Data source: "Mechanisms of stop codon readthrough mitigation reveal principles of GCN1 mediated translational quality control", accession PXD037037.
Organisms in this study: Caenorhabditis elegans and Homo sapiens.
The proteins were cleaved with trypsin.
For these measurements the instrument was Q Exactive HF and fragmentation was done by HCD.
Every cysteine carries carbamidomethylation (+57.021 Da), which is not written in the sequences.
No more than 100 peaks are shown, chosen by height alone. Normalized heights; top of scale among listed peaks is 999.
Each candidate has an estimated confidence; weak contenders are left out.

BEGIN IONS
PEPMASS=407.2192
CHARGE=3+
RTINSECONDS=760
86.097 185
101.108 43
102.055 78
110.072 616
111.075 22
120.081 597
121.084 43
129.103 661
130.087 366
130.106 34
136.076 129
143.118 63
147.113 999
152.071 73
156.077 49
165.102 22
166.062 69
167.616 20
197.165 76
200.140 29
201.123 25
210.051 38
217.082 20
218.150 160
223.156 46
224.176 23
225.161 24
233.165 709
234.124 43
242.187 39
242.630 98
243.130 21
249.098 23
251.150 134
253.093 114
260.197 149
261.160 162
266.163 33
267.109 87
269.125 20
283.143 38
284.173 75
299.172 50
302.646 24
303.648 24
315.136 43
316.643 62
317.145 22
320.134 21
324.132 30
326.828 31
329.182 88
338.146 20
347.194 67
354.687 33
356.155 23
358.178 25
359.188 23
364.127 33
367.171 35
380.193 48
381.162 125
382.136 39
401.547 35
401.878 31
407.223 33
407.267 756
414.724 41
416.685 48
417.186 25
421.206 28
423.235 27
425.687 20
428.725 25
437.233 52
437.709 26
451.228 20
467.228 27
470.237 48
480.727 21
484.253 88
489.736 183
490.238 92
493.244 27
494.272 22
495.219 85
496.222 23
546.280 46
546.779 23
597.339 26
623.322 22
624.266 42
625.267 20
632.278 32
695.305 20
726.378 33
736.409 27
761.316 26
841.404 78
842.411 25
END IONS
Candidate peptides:
1. KLHDELHEAK [99%]
Mass error: +0.1 ppm; Bond coverage: 9 of 9
Ions assigned:
y1 147.113
y2 218.150
y3 347.194
y4 484.253
y4++ 242.630
y5 597.339
y5++ 299.172
y6 726.378
y7 841.404
y7++ 421.206
y8++ 489.736
y8+++ 326.828
y9++ 546.280
b2 242.187
b4 494.272
b5 623.322
b7++ 437.233
y1-H2O 129.103
y1-NH3 130.087
y2-H2O 200.140
y2-NH3 201.123
y3-H2O 329.182
y4-NH3 467.228
y6-H2O++ 354.687
y8-H2O++ 480.727
b2-H2O 224.176
b2-NH3 225.161
b8-NH3++ 493.244
a1 101.108
precursor-NH3+++ 401.547
precursor+++ 407.223
LH-CO internal 223.156
HE-H2O internal 249.098
LH internal 251.150
HD internal 253.093
HE internal 267.109
HEA-H2O internal 320.134
HEA internal 338.146
HDE-H2O internal 364.127
ELH internal 380.193
HDE internal 382.136
LHEA internal 451.228
LHDE internal 495.219
imm. L/I 86.097
imm. E 102.055
imm. H 110.072
imm. H 13C 111.075
y1-H2O 13C 130.106
y4++ 13C 243.130
precursor-NH3+++ 13C 401.878
y8++ 13C 490.238
LHDE internal 13C 496.222
y9++ 13C 546.779
y7 13C 842.411